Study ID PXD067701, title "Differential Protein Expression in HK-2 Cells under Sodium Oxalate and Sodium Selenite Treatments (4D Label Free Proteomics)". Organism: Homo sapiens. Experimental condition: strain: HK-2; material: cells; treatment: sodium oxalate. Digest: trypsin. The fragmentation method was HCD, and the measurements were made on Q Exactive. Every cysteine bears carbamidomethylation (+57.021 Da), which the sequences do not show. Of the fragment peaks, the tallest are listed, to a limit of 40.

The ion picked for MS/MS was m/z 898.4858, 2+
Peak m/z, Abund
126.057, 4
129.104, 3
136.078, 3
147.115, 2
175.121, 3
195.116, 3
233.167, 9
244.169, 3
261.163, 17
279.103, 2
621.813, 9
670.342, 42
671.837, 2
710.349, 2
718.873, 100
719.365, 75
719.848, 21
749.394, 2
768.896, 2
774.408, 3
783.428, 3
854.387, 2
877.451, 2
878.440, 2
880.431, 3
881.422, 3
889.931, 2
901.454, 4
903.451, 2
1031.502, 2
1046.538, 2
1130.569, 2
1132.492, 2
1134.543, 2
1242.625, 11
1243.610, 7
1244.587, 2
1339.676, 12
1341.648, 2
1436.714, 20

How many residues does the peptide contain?
Its length is 16 residues.

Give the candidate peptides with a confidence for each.
FLVPPPNQEAQEAVTR (confidence 0.99)

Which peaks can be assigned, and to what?
y1 175.121 | int. PP 195.116 | a2 233.167 | b2 261.163 | y11++ 621.813 | y12++ 670.342 | y13-NH3++ 710.349 | y13++ 718.873 | y7 774.408 | y8 903.451 | y11 1242.625 | y12 1339.676 | y13 1436.714

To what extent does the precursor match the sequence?
Calculation gives m/z 898.4705, hence an error of +17.0 ppm.

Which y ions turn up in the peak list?
y1, y7, y8, y11, y12 and y13.

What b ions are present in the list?
b2.

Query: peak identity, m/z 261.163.
Peak at m/z 261.163, assigned b2: the first 2 residues (FL), charge 1+.